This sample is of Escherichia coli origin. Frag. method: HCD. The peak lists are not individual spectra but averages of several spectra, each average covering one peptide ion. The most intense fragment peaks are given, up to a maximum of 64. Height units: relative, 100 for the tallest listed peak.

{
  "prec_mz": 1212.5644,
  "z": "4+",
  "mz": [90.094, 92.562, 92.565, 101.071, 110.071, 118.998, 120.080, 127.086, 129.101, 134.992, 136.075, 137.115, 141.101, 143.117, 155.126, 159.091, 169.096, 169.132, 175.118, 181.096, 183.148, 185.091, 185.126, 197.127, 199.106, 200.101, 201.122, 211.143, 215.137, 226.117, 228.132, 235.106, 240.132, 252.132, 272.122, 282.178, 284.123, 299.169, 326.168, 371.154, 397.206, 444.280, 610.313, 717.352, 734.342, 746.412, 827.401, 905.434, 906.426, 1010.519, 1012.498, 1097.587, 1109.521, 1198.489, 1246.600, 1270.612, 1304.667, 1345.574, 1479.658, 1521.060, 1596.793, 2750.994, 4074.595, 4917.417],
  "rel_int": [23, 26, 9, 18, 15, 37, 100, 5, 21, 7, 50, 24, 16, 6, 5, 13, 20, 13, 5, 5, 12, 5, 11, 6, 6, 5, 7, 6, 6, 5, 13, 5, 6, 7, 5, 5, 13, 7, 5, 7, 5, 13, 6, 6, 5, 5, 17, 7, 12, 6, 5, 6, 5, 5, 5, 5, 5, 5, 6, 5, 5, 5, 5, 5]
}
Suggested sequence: GN(+0.98)GFATYRNTDFFGLVDGLNFAVQYQGKN(+0.98)GNPSGEGFTSGVTNNGR (0.35); GN(+0.98)GFATYRNTDFFGLVDGLNFAVQYQGKNGN(+0.98)PSGEGFTSGVTNNGR (0.10); GNGFATYRN(+0.98)TDFFGLVDGLNFAVQYQGKN(+0.98)GNPSGEGFTSGVTNNGR (0.05); GN(+0.98)GFATYRNTDFFGLVDGLN(+0.98)FAVQYQGKNGNPSGEGFTSGVTNNGR (0.05)
Ion assignments, assuming the first: [(175.118, "y1"), (717.352, "y7"), (905.434, "y9"), (1109.521, "y11"), (1479.658, "y15"), (1270.612, "y25++"), (1198.489, "b11"), (1345.574, "b12"), (272.122, "int VDG"), (299.169, "int AVQ"), (371.154, "int PSGE"), (101.071, "imm Q"), (120.080, "imm F"), (136.075, "imm Y")]